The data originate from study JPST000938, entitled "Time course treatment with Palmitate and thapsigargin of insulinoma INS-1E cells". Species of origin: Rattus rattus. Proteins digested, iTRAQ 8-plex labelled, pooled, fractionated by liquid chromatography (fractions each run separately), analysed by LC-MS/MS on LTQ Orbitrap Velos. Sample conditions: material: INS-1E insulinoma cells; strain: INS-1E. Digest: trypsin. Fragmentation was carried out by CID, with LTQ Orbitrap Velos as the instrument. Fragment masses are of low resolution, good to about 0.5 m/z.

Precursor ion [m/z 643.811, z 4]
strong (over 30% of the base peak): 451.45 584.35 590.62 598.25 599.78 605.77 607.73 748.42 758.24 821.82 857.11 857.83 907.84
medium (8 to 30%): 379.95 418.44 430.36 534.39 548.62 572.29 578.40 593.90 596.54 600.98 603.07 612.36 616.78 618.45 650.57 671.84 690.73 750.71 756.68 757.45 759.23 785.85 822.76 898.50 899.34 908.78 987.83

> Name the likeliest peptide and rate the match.
[iTRAQ8plex]-LAEQAERYDDM[Oxidation]ATC[Carbamidomethyl]M[Oxidation]K[iTRAQ8plex] (99%)

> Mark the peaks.
430.36 [y4^2+]; 451.45 [y1]; 598.25 [y2]; 618.45 [b3]; 690.73 [b9^2+]; 748.42 [b10^2+]; 758.24 [y3]; 759.23 [y3 13C]; 821.82 [b11^2+]; 857.11 [b12^2+]; 907.84 [b13^2+]; 987.83 [b14^2+]

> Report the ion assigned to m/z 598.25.
The peak at m/z 598.25 is assigned to y2, which represents the last 2 residues (MK), charge 1+.

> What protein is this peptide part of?
14-3-3 protein theta (Ywhaq, P68255, Rattus norvegicus), residues 12 to 27.

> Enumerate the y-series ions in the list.
y1, y2, y3 and y4.

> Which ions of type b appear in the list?
b3, b9, b10, b11, b12, b13 and b14.